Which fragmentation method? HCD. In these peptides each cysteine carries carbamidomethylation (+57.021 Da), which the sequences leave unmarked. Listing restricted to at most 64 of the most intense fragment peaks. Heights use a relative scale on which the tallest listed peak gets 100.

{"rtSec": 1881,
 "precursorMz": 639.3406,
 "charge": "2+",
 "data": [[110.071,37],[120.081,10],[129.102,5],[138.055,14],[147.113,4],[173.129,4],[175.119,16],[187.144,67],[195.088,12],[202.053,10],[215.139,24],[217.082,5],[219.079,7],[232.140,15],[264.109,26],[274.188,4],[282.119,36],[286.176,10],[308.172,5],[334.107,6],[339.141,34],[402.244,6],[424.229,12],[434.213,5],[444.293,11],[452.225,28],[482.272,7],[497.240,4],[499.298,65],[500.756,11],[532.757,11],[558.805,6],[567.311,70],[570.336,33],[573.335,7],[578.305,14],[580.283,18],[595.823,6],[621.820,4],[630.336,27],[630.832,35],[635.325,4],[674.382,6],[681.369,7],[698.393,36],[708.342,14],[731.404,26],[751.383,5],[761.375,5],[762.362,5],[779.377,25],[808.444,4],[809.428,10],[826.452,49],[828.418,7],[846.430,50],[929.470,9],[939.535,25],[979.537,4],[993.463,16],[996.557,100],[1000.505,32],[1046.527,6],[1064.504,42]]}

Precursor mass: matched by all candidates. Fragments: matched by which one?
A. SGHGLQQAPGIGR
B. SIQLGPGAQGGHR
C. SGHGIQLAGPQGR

A
Matched fragment ions of the b and y series: 18 for A, 3 for B and 13 for C.

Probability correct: 99%
Peak labels: 110.071 [H immonium]; 175.119 [y_1]; 195.088 [internal GH]; 232.140 [y_2]; 264.109 [b_3-H2O]; 282.119 [b_3]; 308.172 [internal HGL]; 339.141 [b_4]; 402.244 [y_4]; 424.229 [a_5]; 434.213 [b_5-H2O]; 452.225 [b_5]; 482.272 [y_5-NH3]; 499.298 [y_5]; 567.311 [y_11++]; 570.336 [y_6]; 580.283 [b_6]; 595.823 [y_12++]; 630.336 [prec-H2O++]; 630.832 [prec-H2O++ isotope]; 681.369 [y_7-NH3]; 698.393 [y_7]; 708.342 [b_7]; 751.383 [a_8]; 761.375 [b_8-H2O]; 779.377 [b_8]; 809.428 [y_8-NH3]; 826.452 [y_8]; 939.535 [y_9]; 979.537 [y_10-NH3]; 996.557 [y_10]; 1046.527 [b_11]